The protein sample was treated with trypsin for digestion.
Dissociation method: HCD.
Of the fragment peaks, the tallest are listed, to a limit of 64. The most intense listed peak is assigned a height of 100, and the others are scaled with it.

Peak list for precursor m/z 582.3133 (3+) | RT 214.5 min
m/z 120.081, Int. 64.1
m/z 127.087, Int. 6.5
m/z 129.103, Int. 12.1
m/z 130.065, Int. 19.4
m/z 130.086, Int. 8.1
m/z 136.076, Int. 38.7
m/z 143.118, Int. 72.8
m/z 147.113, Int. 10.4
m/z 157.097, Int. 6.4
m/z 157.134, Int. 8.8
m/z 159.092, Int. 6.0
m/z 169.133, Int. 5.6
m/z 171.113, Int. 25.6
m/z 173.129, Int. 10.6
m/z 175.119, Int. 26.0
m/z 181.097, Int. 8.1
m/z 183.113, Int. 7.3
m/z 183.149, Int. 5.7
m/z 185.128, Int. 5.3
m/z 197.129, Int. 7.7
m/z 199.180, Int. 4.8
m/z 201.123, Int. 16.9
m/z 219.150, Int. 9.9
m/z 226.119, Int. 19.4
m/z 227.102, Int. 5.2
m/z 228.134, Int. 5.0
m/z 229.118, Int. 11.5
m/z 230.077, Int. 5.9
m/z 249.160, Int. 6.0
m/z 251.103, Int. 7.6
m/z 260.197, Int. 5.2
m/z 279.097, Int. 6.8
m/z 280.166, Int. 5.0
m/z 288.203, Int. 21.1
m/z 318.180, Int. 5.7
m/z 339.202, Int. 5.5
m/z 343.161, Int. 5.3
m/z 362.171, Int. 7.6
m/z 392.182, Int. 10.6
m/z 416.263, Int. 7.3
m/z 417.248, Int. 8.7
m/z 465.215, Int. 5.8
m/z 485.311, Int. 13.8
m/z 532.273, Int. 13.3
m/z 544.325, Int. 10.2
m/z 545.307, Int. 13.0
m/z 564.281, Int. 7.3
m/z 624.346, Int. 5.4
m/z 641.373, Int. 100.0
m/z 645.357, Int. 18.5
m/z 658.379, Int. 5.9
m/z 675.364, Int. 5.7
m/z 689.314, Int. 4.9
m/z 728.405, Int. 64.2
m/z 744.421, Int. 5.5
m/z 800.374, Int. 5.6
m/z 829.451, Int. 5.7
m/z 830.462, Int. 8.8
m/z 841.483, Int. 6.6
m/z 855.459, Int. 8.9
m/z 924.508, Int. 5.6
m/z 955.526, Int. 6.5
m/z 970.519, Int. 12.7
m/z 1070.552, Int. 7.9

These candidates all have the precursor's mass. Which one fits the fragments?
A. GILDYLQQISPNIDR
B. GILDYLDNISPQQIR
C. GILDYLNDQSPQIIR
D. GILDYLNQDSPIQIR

B fits best. Matched b and y ion counts: 4 for A, 11 for B, 6 for C and 6 for D.

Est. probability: 99%
Peak assignments: 136.076 Y immonium | 143.118 a(2) | 171.113 b(2) | 173.129 internal IS-CO | 175.119 y(1) | 183.113 internal IS-H2O | 201.123 internal IS | 226.119 internal PQ | 228.134 internal NI | 229.118 internal LD | 230.077 internal DN | 251.103 internal DY-CO | 279.097 internal DY | 288.203 y(2) | 343.161 internal LDN | 392.182 internal LDY | 416.263 y(3) | 544.325 y(4) | 624.346 y(5)-NH3 | 641.373 y(5) | 675.364 b(6) | 728.405 y(6) | 841.483 y(7) | 955.526 y(8) | 1070.552 y(9)